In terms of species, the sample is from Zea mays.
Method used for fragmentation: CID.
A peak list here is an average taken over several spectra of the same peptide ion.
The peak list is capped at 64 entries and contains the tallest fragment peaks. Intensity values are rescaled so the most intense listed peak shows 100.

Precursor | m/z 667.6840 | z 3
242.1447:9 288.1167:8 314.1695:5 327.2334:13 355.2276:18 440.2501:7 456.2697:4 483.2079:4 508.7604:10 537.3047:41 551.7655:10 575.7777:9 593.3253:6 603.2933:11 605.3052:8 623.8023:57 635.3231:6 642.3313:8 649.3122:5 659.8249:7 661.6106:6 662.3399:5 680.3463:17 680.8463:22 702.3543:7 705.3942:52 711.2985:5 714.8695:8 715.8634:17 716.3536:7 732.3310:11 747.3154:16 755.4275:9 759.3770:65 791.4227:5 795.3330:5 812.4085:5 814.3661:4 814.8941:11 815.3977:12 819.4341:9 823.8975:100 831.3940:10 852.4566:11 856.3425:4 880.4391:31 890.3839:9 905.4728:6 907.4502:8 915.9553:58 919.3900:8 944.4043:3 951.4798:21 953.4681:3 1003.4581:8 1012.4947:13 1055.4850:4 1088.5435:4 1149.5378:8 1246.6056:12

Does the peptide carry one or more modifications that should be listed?
Yes. On the peptide: carbamidomethylation on C11.

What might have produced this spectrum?
VAAIESALPHC(+57.02)FPAPPPAR (high, 99%)

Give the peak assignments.
y4 at 440.2501, y5 at 537.3047, y7 at 705.3942, y9 at 1012.4947, y11 at 1246.6056, y11^2 at 623.8023, y12^2 at 680.3463, y13^2 at 715.8634, y14^2 at 759.3770, y15^2 at 823.8975, y16^2 at 880.4391, y17^2 at 915.9553, y18^2 at 951.4798, b3 at 242.1447, b4 at 355.2276, b7 at 642.3313, b8 at 755.4275, b9 at 852.4566, b11 at 1149.5378, y15-18^2 at 814.8941, y15-17^2 at 815.3977, y17-17^2 at 907.4502, a4 at 327.2334, int ESA at 288.1167, int AIE at 314.1695, y12^2+i at 680.8463, y13^2+i at 716.3536

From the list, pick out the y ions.
y4, y5, y7, y9, y11, y12, y13, y14, y15, y16, y17 and y18.

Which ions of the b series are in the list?
b3, b4, b7, b8, b9 and b11.

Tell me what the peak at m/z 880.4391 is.
The annotation at m/z 880.4391 is y16^2, which stands for the last 16 residues (IESALPHCFPAPPPAR), charge 2+.